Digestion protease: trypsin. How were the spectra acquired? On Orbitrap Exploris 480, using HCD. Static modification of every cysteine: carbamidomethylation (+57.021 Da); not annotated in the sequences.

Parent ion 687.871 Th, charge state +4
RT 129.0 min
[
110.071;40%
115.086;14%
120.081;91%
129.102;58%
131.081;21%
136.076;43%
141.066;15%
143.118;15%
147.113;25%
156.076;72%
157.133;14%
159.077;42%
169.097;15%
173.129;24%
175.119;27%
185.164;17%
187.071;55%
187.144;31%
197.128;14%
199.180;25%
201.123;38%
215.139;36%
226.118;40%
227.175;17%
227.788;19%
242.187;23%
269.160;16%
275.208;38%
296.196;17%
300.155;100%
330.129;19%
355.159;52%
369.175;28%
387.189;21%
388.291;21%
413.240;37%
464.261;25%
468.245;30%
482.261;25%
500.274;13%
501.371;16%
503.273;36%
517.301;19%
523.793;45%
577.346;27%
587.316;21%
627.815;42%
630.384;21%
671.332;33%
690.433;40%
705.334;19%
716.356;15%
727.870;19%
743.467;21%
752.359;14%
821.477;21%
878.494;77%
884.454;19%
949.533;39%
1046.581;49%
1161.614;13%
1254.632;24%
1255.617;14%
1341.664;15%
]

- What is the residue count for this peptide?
  Length: 24 residues.

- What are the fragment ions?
  * 156.076 = y1 +H
* 269.160 = y2 +L
* 136.076 = y3³⁺ +H
* 503.273 = y4 +P
* 884.454 = y7 +HML
* 1254.632 = y10 +PCL
* 627.815 = y10²⁺
* 1341.664 = y11 +S
* 671.332 = y11²⁺
* 727.870 = y12²⁺ +L
* 187.071 = b2 +GE
* 300.155 = b3 +L
* 387.189 = b4 +S
* 500.274 = b5 +I
* 369.175 = b4-H2O
* 482.261 = b5-H2O
* 159.077 = a2
* 355.159 = internal-PQE
* 468.245 = internal-IPQE
* 752.359 = internal-PCLHML
* 110.071 = Imm-H

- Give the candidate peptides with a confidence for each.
  GELSIIPQEITLLSPCLHMLPHLH [confident, 99%]

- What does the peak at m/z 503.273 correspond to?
  At m/z 503.273 the ion is y4, which denotes the last 4 residues (PHLH), charge 1+.

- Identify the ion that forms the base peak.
  The identity of the m/z 300.155 peak is b3: the first 3 residues (GEL), charge 1+.

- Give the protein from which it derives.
  Lysine--tRNA ligase (Kars1, Q99MN1), residues 192 to 215.